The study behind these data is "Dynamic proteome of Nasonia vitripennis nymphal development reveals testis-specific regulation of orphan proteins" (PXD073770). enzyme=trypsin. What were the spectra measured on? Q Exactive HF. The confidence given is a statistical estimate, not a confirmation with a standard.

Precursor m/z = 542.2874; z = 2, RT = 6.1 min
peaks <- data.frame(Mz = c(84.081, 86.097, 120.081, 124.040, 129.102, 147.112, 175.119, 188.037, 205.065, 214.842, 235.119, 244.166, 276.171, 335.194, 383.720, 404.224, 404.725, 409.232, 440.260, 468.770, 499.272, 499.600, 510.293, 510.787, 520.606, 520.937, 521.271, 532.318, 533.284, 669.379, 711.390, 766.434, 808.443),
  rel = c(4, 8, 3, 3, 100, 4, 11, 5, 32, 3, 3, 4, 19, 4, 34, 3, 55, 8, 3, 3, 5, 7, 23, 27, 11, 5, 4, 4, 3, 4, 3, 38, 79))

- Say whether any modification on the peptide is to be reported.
  Yes, it bears oxidation on M2.

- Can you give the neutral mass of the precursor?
  The value is 1082.560 Da, the product of (m/z − 1.00728) and 2.

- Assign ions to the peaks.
  - 766.434: y6
- 383.720: y6^2
- 205.065: b2
- 510.293: precursor-CH4SO^2
- 175.119: y1
- 86.097: Imm-L/I
- 335.194: y5^2
- 669.379: y5
- 84.081: Imm-K-NH3
- 532.318: y4
- 404.224: y3
- 440.260: y7^2
- 533.284: precursor-H2O^2

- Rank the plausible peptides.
  GM(ox)IPHKTQR
Conf.: 90%

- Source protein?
  Large ribosomal subunit protein uL13 (100118263, A0A7M7LRT6), residues 88 to 96.

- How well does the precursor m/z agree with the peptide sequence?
  Calculated m/z: 542.2900; error: -4.8 ppm.

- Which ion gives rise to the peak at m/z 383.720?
  m/z 383.720 is identified as y6^2, representing the last 6 residues (PHKTQR), charge 2+.

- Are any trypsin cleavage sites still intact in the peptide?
  Missed cleavages: 1; C-terminal to K6.